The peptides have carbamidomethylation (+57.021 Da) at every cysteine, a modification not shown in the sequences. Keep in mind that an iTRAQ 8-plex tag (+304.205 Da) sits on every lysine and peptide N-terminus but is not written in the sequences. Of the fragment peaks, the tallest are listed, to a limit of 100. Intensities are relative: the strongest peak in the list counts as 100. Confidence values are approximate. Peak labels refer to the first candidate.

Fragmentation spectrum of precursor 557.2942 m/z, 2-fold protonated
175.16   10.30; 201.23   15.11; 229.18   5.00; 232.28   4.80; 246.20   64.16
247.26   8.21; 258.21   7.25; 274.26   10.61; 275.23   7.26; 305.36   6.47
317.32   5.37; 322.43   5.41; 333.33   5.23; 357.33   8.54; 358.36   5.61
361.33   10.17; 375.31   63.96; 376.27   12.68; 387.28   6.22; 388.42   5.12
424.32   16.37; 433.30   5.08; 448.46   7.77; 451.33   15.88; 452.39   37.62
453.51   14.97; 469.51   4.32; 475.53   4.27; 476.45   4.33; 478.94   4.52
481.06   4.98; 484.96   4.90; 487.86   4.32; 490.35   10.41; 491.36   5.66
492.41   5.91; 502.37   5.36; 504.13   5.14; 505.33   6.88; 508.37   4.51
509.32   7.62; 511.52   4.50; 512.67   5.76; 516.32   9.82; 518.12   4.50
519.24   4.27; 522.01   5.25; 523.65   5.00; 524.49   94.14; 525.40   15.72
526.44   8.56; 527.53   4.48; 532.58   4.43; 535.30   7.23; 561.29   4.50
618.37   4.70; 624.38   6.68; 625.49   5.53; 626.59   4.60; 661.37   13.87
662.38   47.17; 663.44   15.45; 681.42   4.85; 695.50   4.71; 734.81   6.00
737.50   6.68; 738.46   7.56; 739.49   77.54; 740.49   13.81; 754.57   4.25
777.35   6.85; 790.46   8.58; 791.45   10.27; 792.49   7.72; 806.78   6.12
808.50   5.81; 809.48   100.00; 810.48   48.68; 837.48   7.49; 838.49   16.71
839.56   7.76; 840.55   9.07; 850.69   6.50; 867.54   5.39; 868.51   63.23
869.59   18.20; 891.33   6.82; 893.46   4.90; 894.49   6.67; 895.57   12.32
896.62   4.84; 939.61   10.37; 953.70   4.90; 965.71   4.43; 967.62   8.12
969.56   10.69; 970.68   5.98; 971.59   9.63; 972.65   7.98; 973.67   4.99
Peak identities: 175.16 [y1]; 229.18 [y2-NH3]; 246.20 [y2]; 357.33 [y3-H2O]; 375.31 [y3]; 376.27 [y3 iso1]; 424.32 [a1]; 452.39 [b1]; 453.51 [b1 iso1]; 490.35 [y4]; 561.29 [y5]; 624.38 [b3]; 662.38 [y6]; 663.44 [y6 iso1]; 739.49 [b4]; 740.49 [b4 iso1]; 840.55 [a5]; 868.51 [b5]; 869.59 [b5 iso1]; 939.61 [b6]
Proposed peptide: FTADEAR [good]
Mods: only the fixed ones; Error: -2.7 ppm; Share of listed intensity explained: 40%; Precursor neutral mass: 1112.574 Da

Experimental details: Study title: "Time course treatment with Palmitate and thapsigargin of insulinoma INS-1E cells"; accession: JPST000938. Material from Rattus rattus was analysed. Conditions of this sample: material: INS-1E insulinoma cells; strain: INS-1E. Digestion protease: trypsin. Mass spectrometer: LTQ Orbitrap Velos. Fragmentation method: CID. Fragment tolerance: 0.5 m/z.